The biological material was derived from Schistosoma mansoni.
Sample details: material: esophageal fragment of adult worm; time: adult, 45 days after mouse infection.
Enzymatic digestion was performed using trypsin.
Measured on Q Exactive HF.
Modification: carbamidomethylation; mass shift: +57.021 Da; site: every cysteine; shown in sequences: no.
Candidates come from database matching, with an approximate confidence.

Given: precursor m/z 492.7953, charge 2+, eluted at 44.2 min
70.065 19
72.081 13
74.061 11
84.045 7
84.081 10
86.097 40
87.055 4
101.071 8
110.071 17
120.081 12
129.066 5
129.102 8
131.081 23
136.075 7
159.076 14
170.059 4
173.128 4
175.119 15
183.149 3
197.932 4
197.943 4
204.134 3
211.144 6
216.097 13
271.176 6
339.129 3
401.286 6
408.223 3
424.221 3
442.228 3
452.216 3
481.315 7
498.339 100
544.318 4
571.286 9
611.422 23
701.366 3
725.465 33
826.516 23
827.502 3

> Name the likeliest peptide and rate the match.
SATNLPLIR
ID confidence: 99%
Alternatives: n/a

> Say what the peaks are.
- 70.07: immonium P
- 74.06: immonium T
- 86.10: immonium L/I
- 87.06: immonium N
- 131.08: a2
- 159.08: b2
- 175.12: y1
- 183.15: int LP-CO
- 211.14: int LP
- 216.10: int TN
- 271.18: y2-NH3
- 401.29: y3
- 481.32: y4-NH3
- 498.34: y4
- 611.42: y5
- 725.47: y6
- 826.52: y7

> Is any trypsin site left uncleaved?
No missed cleavages.